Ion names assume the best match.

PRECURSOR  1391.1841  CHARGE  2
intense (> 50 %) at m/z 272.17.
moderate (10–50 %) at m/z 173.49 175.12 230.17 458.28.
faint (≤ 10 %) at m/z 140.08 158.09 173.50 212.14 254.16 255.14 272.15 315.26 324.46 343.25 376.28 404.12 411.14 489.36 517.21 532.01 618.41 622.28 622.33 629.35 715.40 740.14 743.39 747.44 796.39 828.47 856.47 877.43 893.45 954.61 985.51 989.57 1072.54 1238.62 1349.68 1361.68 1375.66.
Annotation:
m/z 175.12: y1
m/z 272.17: y2
m/z 796.39: y7
m/z 893.45: y8
m/z 1238.62: y11
m/z 343.25: b1
m/z 458.28: b2
m/z 629.35: b4
m/z 743.39: b5
m/z 856.47: b6
m/z 985.51: b7
m/z 1072.54: b8
m/z 158.09: y1-17
m/z 254.16: y2-18
m/z 255.14: y2-17
m/z 315.26: a1
m/z 715.40: a5
m/z 828.47: a6
m/z 622.28: int PPNTPD
m/z 230.17: whole tag
Sequence: [TMT6plex]-LDGNNLESGSQQAPFTPPNTPDPR
Confidence: 0.99
Calculated mass: 2780.3568 Da; Precursor error: -1.1 ppm; Explained intensity: 77%; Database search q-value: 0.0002; Neutral mass: 2780.354 Da

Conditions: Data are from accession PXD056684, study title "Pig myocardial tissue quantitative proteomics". Sample species: Sus scrofa domesticus. Recorded for this sample: strain: Large White; material: myocardial tissue. The peptides result from digestion with trypsin. Instrument: Orbitrap Fusion, HCD.